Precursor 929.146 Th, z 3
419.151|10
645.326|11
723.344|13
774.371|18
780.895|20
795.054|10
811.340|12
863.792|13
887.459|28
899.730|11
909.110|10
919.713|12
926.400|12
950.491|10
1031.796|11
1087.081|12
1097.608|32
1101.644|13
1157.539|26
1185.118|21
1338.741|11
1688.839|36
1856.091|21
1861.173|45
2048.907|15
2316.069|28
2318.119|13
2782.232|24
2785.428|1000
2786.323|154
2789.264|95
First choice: SNQTNHKPSPDQIIQPLLELDQNR
Estimated confidence: 0.90
Modifications: none; Elemental formula: C118H193N37O41; Explained intensity: 67%; Cleavages seen: 7 of 23; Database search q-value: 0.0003; Precursor neutral mass: 2784.416 Da
Marked peaks: 645.326 = y5; 774.371 = y6; 780.895 = b14++; 887.459 = y7; 1097.608 = y9; 1185.118 = b21++; 1338.741 = y11; 1688.839 = b15; 2785.428 = p

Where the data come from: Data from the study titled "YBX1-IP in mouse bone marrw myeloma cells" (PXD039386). The sample was sourced from Mus musculus. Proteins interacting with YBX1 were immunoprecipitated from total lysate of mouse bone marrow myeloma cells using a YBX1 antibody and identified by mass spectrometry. Recorded for this sample: material: bone marrow myeloma cells; treatment: immunoprecipitation with anti-YBX1 antibody; extract: YBX1 immunoprecipitate, in-gel trypsin digest. Cleavage enzyme: trypsin. Precursors were fragmented using CID; instrument: Q Exactive HF.